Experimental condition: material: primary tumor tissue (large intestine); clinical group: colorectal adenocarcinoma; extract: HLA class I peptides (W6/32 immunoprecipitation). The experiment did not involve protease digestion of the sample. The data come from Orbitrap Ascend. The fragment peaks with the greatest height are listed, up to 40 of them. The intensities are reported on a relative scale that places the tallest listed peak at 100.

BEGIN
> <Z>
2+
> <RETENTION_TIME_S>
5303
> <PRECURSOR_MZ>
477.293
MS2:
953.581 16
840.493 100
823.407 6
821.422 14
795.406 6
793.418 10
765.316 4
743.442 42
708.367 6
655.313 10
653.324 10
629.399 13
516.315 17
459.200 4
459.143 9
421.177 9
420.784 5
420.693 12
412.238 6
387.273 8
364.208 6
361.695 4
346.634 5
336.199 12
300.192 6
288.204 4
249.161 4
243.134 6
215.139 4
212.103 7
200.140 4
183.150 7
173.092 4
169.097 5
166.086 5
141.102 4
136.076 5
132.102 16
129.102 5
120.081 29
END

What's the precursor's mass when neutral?
Applying (m/z − 1.00728) × 2 yields 952.571 Da.

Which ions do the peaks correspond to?
y1	132.102
y2	288.204
y3	387.273
y4	516.315
y5	629.399
y6	743.442
y7	840.493
y7-NH3²⁺	412.238
a2	183.150
parent	953.581
int(PN)	212.103
int(IE-CO)	215.139
int(IE)	243.134

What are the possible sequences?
{"LPNIEVRL": "very strong, 99%"}